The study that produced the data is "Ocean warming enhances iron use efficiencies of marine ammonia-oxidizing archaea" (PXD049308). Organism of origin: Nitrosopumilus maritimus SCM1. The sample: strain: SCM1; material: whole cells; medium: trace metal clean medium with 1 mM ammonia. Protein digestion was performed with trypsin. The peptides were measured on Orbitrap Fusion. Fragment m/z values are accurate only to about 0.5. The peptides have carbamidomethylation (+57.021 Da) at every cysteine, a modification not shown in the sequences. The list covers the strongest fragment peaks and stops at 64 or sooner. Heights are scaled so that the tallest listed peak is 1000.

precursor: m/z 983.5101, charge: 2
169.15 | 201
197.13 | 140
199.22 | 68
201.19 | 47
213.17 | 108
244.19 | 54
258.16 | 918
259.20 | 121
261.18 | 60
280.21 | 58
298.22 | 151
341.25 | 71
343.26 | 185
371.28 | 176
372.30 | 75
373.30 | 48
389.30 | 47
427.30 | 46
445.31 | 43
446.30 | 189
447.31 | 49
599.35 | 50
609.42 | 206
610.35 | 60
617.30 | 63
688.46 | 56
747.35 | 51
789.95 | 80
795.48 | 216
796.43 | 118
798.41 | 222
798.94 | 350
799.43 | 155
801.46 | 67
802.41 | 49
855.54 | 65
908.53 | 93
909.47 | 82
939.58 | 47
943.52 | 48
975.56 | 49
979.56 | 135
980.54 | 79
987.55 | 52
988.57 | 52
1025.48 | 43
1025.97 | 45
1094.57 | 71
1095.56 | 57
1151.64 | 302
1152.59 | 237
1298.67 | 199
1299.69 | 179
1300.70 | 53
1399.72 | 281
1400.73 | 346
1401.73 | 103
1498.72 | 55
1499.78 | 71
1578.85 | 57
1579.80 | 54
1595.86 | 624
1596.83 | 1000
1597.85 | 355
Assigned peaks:
261.18: y2 +NK
389.30: y3 +Q
446.30: y4 +G
609.42: y5 +Y
795.48: y6 +W
908.53: y7 +L
979.56: y8 +A
1094.57: y9 +D
1151.64: y10 +G
1298.67: y11 +F
1399.72: y12 +T
1498.72: y13 +V
1595.86: y14 +P
798.41: y14(2+)
258.16: b3 +SGL
371.28: b4 +I
987.55: b10
244.19: y2-NH3
1578.85: y14-NH3
343.26: a4
447.31: y4+i
610.35: y5+i
796.43: y6+i
980.54: y8+i
1095.56: y9+i
1152.59: y10+i
1299.69: y11+i
1579.80: y14-NH3+i
What it could be:
1) SGLIPVTFGDALWYGQNK: secure
Share of listed intensity explained: 53%
Bond coverage: 14 of 17
Source protein: Isopentenyl phosphate kinase (Nmar_0314, A9A426)
Species: Nitrosopumilus maritimus
Neutral mass: 1965.006 Da
Order taken from the database: S1-L3, N17-K18